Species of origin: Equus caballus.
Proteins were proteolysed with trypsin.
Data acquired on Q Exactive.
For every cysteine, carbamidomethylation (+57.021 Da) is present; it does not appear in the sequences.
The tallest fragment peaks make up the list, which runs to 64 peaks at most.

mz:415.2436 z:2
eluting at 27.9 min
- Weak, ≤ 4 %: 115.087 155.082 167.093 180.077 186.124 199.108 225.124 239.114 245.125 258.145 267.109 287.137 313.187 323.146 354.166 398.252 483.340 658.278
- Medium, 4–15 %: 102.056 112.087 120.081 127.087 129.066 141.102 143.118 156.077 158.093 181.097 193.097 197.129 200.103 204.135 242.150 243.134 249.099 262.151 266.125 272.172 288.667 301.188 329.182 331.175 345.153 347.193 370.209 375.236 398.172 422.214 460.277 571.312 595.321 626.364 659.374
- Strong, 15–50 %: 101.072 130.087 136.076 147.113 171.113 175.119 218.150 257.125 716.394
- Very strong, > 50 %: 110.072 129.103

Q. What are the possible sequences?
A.
* LGAQLEAK: almost certain, 99%

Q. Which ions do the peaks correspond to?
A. 101.072 [Q immonium] | 102.056 [E immonium] | 129.103 [y1-H2O] | 130.087 [y1-NH3] | 143.118 [a2] | 147.113 [y1] | 171.113 [b2] | 218.150 [y2] | 242.150 [b3] | 257.125 [int. GAQ] | 313.187 [int. AQL] | 329.182 [y3-H2O] | 347.193 [y3] | 370.209 [b4] | 460.277 [y4] | 571.312 [y5-NH3] | 659.374 [y6] | 716.394 [y7]

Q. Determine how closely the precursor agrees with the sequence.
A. Expected m/z 415.2425; deviation +2.6 ppm.

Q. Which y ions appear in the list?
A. y1, y2, y3, y4, y6 and y7.

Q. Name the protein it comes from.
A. Guanylate binding protein 1 (GBP1, F7D8W6), residues 382 to 389.

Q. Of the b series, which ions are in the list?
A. b2, b3 and b4.